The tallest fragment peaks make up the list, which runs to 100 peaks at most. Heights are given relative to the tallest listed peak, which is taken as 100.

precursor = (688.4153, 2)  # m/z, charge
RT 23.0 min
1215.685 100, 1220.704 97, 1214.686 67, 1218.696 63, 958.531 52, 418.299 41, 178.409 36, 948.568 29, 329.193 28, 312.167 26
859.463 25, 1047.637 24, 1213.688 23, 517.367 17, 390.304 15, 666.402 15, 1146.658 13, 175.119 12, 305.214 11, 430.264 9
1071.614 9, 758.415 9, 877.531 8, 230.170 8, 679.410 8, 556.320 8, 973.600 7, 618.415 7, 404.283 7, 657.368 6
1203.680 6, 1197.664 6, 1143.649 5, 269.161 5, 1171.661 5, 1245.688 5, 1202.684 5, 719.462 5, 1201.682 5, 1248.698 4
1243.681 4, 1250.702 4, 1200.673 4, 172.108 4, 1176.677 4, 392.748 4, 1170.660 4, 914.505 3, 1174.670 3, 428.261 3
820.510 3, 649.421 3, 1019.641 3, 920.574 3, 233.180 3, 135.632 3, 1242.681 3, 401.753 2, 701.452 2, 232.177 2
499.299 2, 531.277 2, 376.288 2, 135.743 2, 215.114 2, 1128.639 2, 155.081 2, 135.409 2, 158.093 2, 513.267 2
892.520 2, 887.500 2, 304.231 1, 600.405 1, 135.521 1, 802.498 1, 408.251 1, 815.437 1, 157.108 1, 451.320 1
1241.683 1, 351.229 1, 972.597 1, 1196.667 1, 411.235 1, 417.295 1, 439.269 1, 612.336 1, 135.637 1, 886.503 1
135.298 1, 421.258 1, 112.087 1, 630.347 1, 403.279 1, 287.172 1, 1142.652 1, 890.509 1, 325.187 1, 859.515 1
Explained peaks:
mz,ion
175.119,y1
329.193,y3
428.261,y4
499.299,y5
556.320,y6
657.368,y7
758.415,y8
859.463,y9
958.531,y10
418.299,b1
517.367,b2
618.415,b3
719.462,b4
820.510,b5
877.531,b6
948.568,b7
1047.637,b8
157.108,y1-H2O
158.093,y1-NH3
215.114,y2-NH3
312.167,y3-NH3
411.235,y4-NH3
600.405,b3-H2O
701.452,b4-H2O
802.498,b5-H2O
859.515,b6-H2O
390.304,a1
920.574,a7
1019.641,a8
679.410,precursor-H2O 2+
325.187,internal GAVP
112.087,Imm-R-NH3
305.214,whole tag
Best candidate: [TMTpro]-IVTTTGAVPGR, 99%
Modifications: a TMTpro tag on the N-terminus; Elemental formula: C54[13C]7H107N15[15N]2O18; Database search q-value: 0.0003; Source protein: Receptor-type tyrosine-protein phosphatase F (PTPRF, P10586); Position in protein: 813-823; Taxon: Homo sapiens; Precursor neutral mass: 1374.816 Da

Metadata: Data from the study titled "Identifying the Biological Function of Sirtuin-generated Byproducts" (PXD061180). The sample originates from Homo sapiens. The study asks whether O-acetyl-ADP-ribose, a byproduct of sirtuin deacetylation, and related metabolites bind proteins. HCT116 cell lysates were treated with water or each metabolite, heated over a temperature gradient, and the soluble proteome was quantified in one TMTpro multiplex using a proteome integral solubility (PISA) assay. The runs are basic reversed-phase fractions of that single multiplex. Sample details: strain: HCT116; material: cell lysate; extract: soluble fraction after 48-58 °C heat gradient; multiplexed treatments: water control, O-acetyl-ADP-ribose, ADP-ribose, nicotinamide, NAD, AMP (1 mM each). For digestion, trypsin was used. Recorded with HCD fragmentation (instrument: Orbitrap Fusion Lumos).